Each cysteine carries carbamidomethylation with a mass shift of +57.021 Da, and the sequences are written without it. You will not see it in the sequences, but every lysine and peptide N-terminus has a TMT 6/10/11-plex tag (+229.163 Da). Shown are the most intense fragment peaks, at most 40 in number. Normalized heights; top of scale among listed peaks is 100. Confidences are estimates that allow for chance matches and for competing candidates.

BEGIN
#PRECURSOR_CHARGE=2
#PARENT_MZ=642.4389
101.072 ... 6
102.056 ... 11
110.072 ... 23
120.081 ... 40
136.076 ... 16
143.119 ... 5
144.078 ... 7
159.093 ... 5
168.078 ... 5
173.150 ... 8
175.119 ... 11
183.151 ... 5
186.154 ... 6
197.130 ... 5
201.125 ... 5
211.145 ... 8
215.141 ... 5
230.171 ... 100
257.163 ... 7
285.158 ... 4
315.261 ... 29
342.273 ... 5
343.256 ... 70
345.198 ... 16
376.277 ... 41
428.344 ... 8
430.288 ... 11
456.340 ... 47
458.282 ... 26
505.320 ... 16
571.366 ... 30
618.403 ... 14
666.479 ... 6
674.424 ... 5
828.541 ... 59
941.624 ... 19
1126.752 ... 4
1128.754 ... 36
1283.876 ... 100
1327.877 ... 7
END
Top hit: LLPLLEK
Conf.: 0.98
PTMs: only the fixed ones; Chemical formula: C56[13C]8H112N10[15N]2O14; Precursor mass error: +0.2 ppm; Backbone bonds with an ion: 5 of 6; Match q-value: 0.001; Residues the ladder does not order: P3-L4
Peak labels: 1283.876 (precursor), 230.171 (intact tag), 343.256 (b1), 828.541 (y5), 456.340 (b2), 376.277 (y1), 315.261 (a1), 941.624 (y6), 505.320 (y2), 618.403 (y3), 102.056 (Imm-E), 428.344 (a2), 666.479 (b4)

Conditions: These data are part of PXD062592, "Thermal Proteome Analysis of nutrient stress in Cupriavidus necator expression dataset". Sample: Cupriavidus necator H16. The proteins had been digested by trypsin. Mass spectrometer used: Q Exactive. Fragment m/z values are singly charged equivalents where a charge could be assigned, and as recorded otherwise.